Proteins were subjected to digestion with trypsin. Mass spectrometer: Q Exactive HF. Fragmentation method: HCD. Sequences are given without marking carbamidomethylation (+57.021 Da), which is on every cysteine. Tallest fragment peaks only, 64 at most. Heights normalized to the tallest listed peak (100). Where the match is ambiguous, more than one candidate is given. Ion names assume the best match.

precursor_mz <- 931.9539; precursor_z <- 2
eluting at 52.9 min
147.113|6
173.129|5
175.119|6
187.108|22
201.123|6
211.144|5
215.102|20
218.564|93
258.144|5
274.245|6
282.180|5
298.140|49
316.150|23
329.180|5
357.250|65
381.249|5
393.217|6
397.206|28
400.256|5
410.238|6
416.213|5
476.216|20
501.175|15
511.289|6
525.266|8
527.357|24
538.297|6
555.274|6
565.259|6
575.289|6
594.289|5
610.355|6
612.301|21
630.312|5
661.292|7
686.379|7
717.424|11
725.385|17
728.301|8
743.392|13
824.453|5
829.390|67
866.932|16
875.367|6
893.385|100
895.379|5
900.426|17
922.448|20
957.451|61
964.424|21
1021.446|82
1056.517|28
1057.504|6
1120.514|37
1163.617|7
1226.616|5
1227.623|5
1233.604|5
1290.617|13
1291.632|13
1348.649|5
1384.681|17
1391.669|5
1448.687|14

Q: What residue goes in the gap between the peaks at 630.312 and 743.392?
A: The separation is 113.080, consistent with leucine or isoleucine (L/I) at residue mass 113.084.

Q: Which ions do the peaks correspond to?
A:
147.113  y1 +K
393.217  y3 +VM[Oxidation]
565.259  y5 +GD
893.385  y8 +PAC
964.424  y9 +A
1021.446  y10 +G
1120.514  y11 +V
1233.604  y12 +L
1290.617  y13 +G
1391.669  y14 +T
1448.687  y15 +G
215.102  b2 +DV
316.150  b3 +T
630.312  b7
743.392  b8 +L
829.390  y8-CH4SO
875.367  y8-H2O
900.426  y9-CH4SO
957.451  y10-CH4SO
1056.517  y11-CH4SO
1226.616  y13-CH4SO
1384.681  y15-CH4SO
298.140  b3-H2O
397.206  b4-H2O
555.274  b6-H2O
612.301  b7-H2O
725.385  b8-H2O
824.453  b9-H2O
187.108  a2
173.129  internal-VT-CO
201.123  internal-VT
258.144  internal-TVG
329.180  internal-GTGL
501.175  internal-PACGD
1227.623  y13-CH4SO 13C

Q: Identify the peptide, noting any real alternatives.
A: DVTVGTGLVGAPACGDVM[Oxidation]K
ID confidence: 0.99